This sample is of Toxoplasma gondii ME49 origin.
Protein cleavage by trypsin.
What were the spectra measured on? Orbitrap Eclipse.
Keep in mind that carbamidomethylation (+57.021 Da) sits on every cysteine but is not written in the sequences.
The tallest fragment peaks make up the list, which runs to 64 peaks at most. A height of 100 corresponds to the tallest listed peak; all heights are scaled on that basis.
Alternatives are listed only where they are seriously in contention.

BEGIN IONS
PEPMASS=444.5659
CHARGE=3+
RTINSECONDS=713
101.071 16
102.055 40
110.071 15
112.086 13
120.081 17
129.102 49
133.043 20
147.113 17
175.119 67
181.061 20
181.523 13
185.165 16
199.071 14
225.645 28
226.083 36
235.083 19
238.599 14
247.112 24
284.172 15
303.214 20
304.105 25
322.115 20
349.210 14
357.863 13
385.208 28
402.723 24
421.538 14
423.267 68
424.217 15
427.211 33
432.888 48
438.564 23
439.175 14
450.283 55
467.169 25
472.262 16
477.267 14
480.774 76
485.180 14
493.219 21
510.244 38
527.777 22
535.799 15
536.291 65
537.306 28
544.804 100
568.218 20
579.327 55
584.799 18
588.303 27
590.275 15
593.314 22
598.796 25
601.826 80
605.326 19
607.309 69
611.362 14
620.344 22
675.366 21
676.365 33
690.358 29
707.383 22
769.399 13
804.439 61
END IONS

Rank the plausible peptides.
ENQRPQEFKR
Chance of being right: 0.99

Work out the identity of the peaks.
y1+: 175.119
y2+: 303.214
y3+: 450.283
y3++: 225.645
y4+: 579.327
y5+: 707.383
y6+: 804.439
y6++: 402.723
y7++: 480.774
y8++: 544.804
y9++: 601.826
y5-NH3+: 690.358
y7-NH3++: 472.262
y8-H2O++: 535.799
y8-NH3++: 536.291
y9-NH3++: 593.314
b2-H2O+: 226.083
b4-H2O+: 510.244
a1+: 102.055
precursor-H2O+++: 438.564
immonium Q: 101.071
immonium R-NH3: 112.086
immonium F: 120.081